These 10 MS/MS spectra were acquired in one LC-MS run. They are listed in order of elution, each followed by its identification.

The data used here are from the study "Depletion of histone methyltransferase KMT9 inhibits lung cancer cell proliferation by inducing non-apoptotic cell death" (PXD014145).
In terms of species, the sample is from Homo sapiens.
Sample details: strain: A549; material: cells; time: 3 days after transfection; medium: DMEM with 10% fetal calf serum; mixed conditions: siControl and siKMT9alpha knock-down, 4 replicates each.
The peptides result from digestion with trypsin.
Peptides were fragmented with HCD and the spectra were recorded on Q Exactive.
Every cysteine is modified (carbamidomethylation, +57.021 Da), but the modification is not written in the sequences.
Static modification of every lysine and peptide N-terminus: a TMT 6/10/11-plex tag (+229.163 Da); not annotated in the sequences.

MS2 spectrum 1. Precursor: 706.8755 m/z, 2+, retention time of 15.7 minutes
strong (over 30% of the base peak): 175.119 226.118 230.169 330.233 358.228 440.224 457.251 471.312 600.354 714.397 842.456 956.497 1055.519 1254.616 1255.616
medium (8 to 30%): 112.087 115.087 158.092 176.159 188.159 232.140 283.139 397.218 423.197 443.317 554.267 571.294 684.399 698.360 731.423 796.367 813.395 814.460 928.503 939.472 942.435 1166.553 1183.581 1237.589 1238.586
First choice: QLENQNPQGR (prob. 99%)
Calculated mass: 1411.7371 Da; Mass error: -0.4 ppm; Bond coverage: 8 of 9; Source protein: Unhealthy ribosome biogenesis protein 2 homolog (URB2, Q14146); Species: Homo sapiens
Identified fragments: 358.228 [b1], 230.169 [intact tag], 457.251 [y4], 956.497 [b6], 440.224 [y4-NH3], 600.354 [b3], 1055.519 [y9], 175.119 [y1], 842.456 [b5], 330.233 [a1], 226.118 [internal PQ], 471.312 [b2], 714.397 [b4], 813.395 [y7], 942.435 [y8], 698.360 [precursor-NH3^2], 554.267 [y5-NH3], 158.092 [y1-NH3], 928.503 [a6], 232.140 [y2], 112.087 [immonium R-NH3], 939.472 [b6-NH3], 571.294 [y5], 283.139 [internal PQG], 796.367 [y7-NH3], 443.317 [a2], 814.460 [a5]

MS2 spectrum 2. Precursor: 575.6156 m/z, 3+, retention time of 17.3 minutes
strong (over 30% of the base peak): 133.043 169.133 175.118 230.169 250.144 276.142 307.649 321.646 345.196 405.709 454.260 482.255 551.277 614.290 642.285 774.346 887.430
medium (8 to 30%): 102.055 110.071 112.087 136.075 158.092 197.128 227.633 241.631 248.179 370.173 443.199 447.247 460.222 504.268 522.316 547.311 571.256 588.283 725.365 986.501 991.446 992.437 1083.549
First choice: DHCPVLGEQNGNR (prob. 99%)
Calculated mass: 1723.8263 Da; Mass error: -0.8 ppm; Bond coverage: 9 of 12; Source protein: E3 ubiquitin-protein ligase MIB1 (MIB1, Q86YT6); Species: Homo sapiens
Identified fragments: 482.255 [b2], 774.346 [y7], 133.043 [immonium C(cam)], 169.133 [internal PV-CO], 642.285 [b3], 887.430 [y8], 321.646 [b3^2], 175.118 [y1], 345.196 [b1], 230.169 [intact tag], 614.290 [a3], 454.260 [a2], 110.071 [immonium H], 588.283 [y5], 158.092 [y1-NH3], 197.128 [internal PV], 112.087 [immonium R-NH3], 1083.549 [y10], 370.173 [b4^2], 241.631 [b2^2], 460.222 [y4], 986.501 [y9], 102.055 [immonium E], 443.199 [y4-NH3], 571.256 [y5-NH3]

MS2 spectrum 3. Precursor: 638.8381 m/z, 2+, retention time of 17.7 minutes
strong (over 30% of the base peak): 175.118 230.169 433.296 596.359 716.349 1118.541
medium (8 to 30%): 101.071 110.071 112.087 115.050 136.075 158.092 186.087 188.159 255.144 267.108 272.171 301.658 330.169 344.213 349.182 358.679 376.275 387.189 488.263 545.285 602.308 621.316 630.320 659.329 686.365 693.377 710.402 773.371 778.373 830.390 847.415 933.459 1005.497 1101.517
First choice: NGPSTLESSR (prob. 90%)
Calculated mass: 1275.6622 Da; Mass error: -0.4 ppm; Bond coverage: 4 of 9; Source protein: Cell cycle checkpoint protein RAD17 (RAD17, O75943); Species: Homo sapiens
Identified fragments: 230.169 [intact tag], 175.118 [y1], 158.092 [y1-NH3], 349.182 [y3], 112.087 [immonium R-NH3], 933.459 [y9], 686.365 [b5], 344.213 [b1], 630.320 [precursor-NH3^2]

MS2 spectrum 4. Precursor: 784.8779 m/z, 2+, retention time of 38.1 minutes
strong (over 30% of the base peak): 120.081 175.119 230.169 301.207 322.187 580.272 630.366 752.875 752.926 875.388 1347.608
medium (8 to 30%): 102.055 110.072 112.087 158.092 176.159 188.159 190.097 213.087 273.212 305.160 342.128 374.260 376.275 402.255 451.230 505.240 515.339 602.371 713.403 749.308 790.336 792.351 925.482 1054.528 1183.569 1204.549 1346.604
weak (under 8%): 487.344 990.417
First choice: ATLDM[Oxidation]PDEEFR (prob. 99%)
Calculated mass: 1567.7391 Da; Mass error: +1.4 ppm; Bond coverage: 9 of 10; Source protein: UPF0488 protein C8orf33 (C8orf33, Q9H7E9); Species: Homo sapiens
Identified fragments: 630.366 [b4], 752.875 [precursor-CH4SO^2], 875.388 [y7-CH4SO], 230.169 [intact tag], 322.187 [y2], 580.272 [y4], 175.119 [y1], 120.081 [immonium F], 301.207 [b1], 402.255 [b2], 602.371 [a4], 713.403 [b5-CH4SO], 925.482 [b7-CH4SO], 792.351 [y6], 305.160 [y2-NH3], 273.212 [a1], 158.092 [y1-NH3], 515.339 [b3], 213.087 [internal PD], 451.230 [y3], 342.128 [internal PDE], 102.055 [immonium E], 1204.549 [y10-CH4SO], 1183.569 [b9-CH4SO], 374.260 [a2], 112.087 [immonium R-NH3], 1054.528 [b8-CH4SO], 487.344 [a3], 990.417 [y8-CH4SO]

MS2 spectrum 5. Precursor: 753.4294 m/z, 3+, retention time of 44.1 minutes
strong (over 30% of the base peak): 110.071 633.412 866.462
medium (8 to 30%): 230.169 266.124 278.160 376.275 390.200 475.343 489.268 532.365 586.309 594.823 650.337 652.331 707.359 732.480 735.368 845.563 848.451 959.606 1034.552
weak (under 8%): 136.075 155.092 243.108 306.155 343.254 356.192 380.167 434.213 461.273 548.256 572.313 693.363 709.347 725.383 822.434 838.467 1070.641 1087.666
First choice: CVYTIPAHQNLVTGVK (prob. 99%)
Calculated mass: 2257.2659 Da; Mass error: +0.2 ppm; Bond coverage: 13 of 15; Source protein: U4/U6 small nuclear ribonucleoprotein Prp4 (PRPF4, O43172); Species: Homo sapiens
Identified fragments: 110.071 [immonium H], 866.462 [b5], 633.412 [y4], 1034.552 [b7], 532.365 [y3], 376.275 [y1], 732.480 [y5], 230.169 [intact tag], 652.331 [b3], 735.368 [b4-H2O], 848.451 [b5-H2O], 489.268 [b2], 390.200 [b1], 959.606 [y7], 650.337 [b9^2], 707.359 [b10^2], 266.124 [internal HQ], 586.309 [b8^2], 475.343 [y2], 845.563 [y6], 838.467 [a5], 434.213 [internal PAHQ], 243.108 [internal QN], 306.155 [internal PAH], 1087.666 [y8], 461.273 [a2], 548.256 [internal PAHQN], 356.192 [internal QNL], 1070.641 [y8-NH3], 136.075 [immonium Y], 380.167 [internal HQN]

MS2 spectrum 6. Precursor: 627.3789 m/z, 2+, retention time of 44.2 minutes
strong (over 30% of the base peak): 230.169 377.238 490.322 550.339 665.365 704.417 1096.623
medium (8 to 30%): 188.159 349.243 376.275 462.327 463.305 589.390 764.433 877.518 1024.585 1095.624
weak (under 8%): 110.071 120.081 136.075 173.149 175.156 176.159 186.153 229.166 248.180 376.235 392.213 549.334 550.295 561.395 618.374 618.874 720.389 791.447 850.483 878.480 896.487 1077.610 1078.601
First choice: FLVDSSK (prob. 99%)
Calculated mass: 1252.7433 Da; Mass error: -0.0 ppm; Bond coverage: 6 of 6; Source protein: Probable glutathione peroxidase 8 (GPX8, Q8TED1); Species: Homo sapiens
Identified fragments: 230.169 [intact tag], 550.339 [y3], 377.238 [b1], 704.417 [b4], 490.322 [b2], 665.365 [y4], 349.243 [a1], 764.433 [y5], 877.518 [y6], 376.275 [y1], 589.390 [b3], 463.305 [y2], 462.327 [a2], 791.447 [b5], 561.395 [a3], 878.480 [b6], 120.081 [immonium F], 850.483 [a6], 618.374 [precursor-H2O^2]

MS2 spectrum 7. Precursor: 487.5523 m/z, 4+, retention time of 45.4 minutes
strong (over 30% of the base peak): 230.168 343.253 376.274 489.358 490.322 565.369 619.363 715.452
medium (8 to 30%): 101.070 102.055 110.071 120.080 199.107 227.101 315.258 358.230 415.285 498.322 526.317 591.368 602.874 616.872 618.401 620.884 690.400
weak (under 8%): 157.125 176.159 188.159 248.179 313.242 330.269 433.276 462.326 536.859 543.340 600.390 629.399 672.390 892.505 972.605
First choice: LFEAQGKPELK (prob. 99%)
Calculated mass: 1946.1809 Da; Mass error: -0.4 ppm; Bond coverage: 10 of 10; Source protein: p53 and DNA damage-regulated protein 1 (PDRG1, Q9NUG6); Species: Homo sapiens
Identified fragments: 230.168 [intact tag], 619.363 [b3], 490.322 [b2], 715.452 [y4], 489.358 [y2], 343.253 [b1], 376.274 [y1], 565.369 [y6^2], 415.285 [internal GK], 102.055 [immonium E], 690.400 [b4], 618.401 [y3], 120.080 [immonium F], 101.070 [immonium Q], 199.107 [internal PE-CO], 227.101 [internal PE], 591.368 [a3], 358.230 [y4^2], 616.872 [b7^2], 315.258 [a1], 620.884 [y7-NH3^2], 629.399 [y7^2], 543.340 [internal QGK], 462.326 [a2], 600.390 [y3-H2O], 536.859 [y5^2], 672.390 [b4-H2O]

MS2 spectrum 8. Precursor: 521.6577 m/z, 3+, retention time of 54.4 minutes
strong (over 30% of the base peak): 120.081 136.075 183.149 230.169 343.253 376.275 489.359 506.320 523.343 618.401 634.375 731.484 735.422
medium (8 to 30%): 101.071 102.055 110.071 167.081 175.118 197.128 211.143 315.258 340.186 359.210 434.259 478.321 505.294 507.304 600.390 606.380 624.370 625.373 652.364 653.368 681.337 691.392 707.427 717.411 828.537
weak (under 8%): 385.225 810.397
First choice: LYQTPLELK (prob. 99%)
Calculated mass: 1561.9485 Da; Mass error: +1.8 ppm; Bond coverage: 8 of 8; Source protein: Nuclear pore complex protein Nup98-Nup96 (NUP98, P52948); Species: Homo sapiens
Identified fragments: 376.275 [y1], 634.375 [b3], 489.359 [y2], 618.401 [y3], 506.320 [b2], 343.253 [b1], 183.149 [internal PL-CO], 230.169 [intact tag], 735.422 [b4], 136.075 [immonium Y], 731.484 [y4], 717.411 [b4-H2O], 101.071 [immonium Q], 211.143 [internal PL], 600.390 [y3-H2O], 707.427 [a4], 828.537 [y5], 606.380 [a3], 315.258 [a1], 340.186 [internal PLE], 102.055 [immonium E], 478.321 [a2]

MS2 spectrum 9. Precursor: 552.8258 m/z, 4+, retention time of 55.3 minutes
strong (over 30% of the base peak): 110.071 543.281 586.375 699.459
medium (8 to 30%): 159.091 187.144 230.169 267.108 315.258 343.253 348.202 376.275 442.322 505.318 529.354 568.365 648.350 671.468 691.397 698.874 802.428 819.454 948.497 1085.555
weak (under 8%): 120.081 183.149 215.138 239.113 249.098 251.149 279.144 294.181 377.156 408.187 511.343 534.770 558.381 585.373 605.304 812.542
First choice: IVSGIITPIHEQWEK (prob. 99%)
Calculated mass: 2207.2720 Da; Mass error: +1.0 ppm; Bond coverage: 13 of 14; Source protein: Proteasome inhibitor PI31 subunit (PSMF1, Q92530); Species: Homo sapiens
Identified fragments: 586.375 [b4], 699.459 [b5], 110.071 [immonium H], 543.281 [y6^2], 505.318 [y2], 376.275 [y1], 948.497 [y5], 691.397 [y3], 230.169 [intact tag], 529.354 [b3], 343.253 [b1], 819.454 [y4], 671.468 [a5], 267.108 [internal HE], 442.322 [b2], 648.350 [y8^2], 568.365 [b4-H2O], 1085.555 [y6], 159.091 [immonium W], 802.428 [y4-NH3], 315.258 [a1], 348.202 [internal PIH], 698.874 [y9^2], 187.144 [internal IT-CO], 239.113 [internal HE-CO], 215.138 [internal IT], 558.381 [a4], 251.149 [internal IH], 812.542 [b6], 605.304 [internal PIHEQ], 511.343 [b3-H2O], 249.098 [internal HE-H2O], 534.770 [y6-NH3^2]

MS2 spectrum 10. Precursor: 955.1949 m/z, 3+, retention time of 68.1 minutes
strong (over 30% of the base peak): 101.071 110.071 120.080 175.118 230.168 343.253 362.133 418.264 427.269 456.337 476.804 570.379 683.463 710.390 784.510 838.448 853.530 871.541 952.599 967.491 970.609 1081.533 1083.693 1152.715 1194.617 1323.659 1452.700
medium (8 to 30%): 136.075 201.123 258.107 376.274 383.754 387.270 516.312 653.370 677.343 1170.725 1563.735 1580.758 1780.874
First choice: IINLTSVLSLQEEINEQGHEVLR (prob. 99%)
Calculated mass: 2862.5654 Da; Mass error: -0.9 ppm; Bond coverage: 21 of 22; Source protein: DNA mismatch repair protein Mlh1 (MLH1, P40692); Species: Homo sapiens
Identified fragments: 853.530 [b6-H2O], 871.541 [b6], 570.379 [b3], 1081.533 [y9], 970.609 [b7], 784.510 [b5], 230.168 [intact tag], 683.463 [b4], 175.118 [y1], 952.599 [b7-H2O], 110.071 [immonium H], 710.390 [y6], 1194.617 [y10], 1452.700 [y12], 1083.693 [b8], 1152.715 [b9-H2O], 101.071 [immonium Q], 838.448 [y7], 343.253 [b1], 1323.659 [y11], 967.491 [y8], 456.337 [b2], 1170.725 [b9], 1580.758 [y13], 387.270 [y3], 1563.735 [y13-NH3], 258.107 [internal QE], 201.123 [internal LS], 1780.874 [y15], 653.370 [y5], 516.312 [y4]